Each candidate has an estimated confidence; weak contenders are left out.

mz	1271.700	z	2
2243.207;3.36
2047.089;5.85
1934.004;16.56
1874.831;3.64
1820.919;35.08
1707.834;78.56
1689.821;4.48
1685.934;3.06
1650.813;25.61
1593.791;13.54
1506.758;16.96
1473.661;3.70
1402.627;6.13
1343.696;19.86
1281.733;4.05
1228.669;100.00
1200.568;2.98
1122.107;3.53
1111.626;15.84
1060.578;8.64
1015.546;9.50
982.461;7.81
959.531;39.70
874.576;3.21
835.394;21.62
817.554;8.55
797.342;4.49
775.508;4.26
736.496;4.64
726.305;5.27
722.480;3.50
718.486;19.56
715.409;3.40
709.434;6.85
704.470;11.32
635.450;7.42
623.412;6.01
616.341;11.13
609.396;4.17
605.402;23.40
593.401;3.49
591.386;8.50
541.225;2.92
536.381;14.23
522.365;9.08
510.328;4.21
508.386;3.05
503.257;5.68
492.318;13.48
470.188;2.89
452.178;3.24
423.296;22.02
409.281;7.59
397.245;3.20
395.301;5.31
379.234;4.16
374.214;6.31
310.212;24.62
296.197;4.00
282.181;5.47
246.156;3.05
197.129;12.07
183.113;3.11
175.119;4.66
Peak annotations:
- y11, 1228.669
- y16, 1707.834
- y8, 959.531
- y17, 1820.919
- y15, 1650.813
- int(PVL), 310.212
- int(PVLL), 423.296
- y12, 1343.696
- y13, 1506.758
- y18, 1934.004
- int(PVLLL), 536.381
- y14, 1593.791
- int(VP), 197.129
- b7-H2O, 704.470
- y5, 616.341
- y9, 1060.578
- b8-H2O, 817.554
- b6-H2O, 591.386
- int(VPVL), 409.281
- y3, 374.214
- y19, 2047.089
- y4, 503.257
- b3-H2O, 282.181
- y1, 175.119
- y16-H2O, 1689.821
- b6, 609.396
- b4-H2O, 379.234
- int(VPV), 296.197
- y21++, 1122.107
- b7, 722.480
- int(PVLLLG), 593.401
- y6, 715.409
- y21, 2243.207
- b9-H2O, 874.576
- b4, 397.245
- b2-H2O, 183.113
- y2, 246.156
Ranking:
1. VTVPVLLLGGSYDPATPFVLEQAR | 99%
Mods: none
Chemical formula: C118H188N28O34
Backbone bonds with an ion: 19 of 23
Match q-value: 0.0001
Taxon: Synechocystis sp.
Precursor neutral mass: 2541.385 Da
Order taken from the database: V1-V3, P14-A15, P17-F18

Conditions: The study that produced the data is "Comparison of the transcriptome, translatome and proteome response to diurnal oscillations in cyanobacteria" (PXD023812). Source organism: Synechocystis sp. PCC 6803 substr. GT-I. Sample conditions: strain: PCC 6803 substrain GT-I; material: cells; medium: BG-11; setting: turbidostat photobioreactor, artificial day-night light regime, 7% CO2. The proteins underwent trypsin digestion. The fragmentation method was HCD, and the measurements were made on Q Exactive HF.